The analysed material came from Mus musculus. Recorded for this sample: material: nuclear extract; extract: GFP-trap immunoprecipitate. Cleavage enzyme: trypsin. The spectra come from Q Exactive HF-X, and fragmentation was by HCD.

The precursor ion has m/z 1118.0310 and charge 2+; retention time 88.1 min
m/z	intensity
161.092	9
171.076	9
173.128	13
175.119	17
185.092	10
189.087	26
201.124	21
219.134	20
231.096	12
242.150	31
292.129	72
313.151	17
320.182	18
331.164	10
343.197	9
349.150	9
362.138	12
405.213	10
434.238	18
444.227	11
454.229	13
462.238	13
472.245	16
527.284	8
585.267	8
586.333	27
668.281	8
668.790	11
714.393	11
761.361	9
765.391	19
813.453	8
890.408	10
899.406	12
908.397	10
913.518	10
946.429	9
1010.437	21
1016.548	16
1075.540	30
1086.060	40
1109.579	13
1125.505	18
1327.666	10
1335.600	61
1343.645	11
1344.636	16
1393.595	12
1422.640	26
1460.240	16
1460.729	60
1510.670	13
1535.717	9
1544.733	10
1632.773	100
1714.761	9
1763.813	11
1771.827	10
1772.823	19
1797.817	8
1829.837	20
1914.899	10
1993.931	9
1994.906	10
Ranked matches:
#1 IQTEMPLSPIDYSMSGFYR, probability 0.99
Modifications: none
Calculated mass: 2234.0388 Da
Precursor mass error: +3.9 ppm
Share of listed intensity explained: 36%
Protein match: MORC family CW-type zinc finger protein 4 (Morc4, Q8BMD7)
Fragment assignments:
mz,ion
175.119,y1
242.150,b2
292.129,int. SGF
343.197,b3
362.138,int. TEM
454.229,b4-H2O
472.245,b4
585.267,b5-H2O
1010.437,y8
1335.600,y11
1422.640,y12
1535.717,y13
1632.773,y14
1763.813,y15
1993.931,y17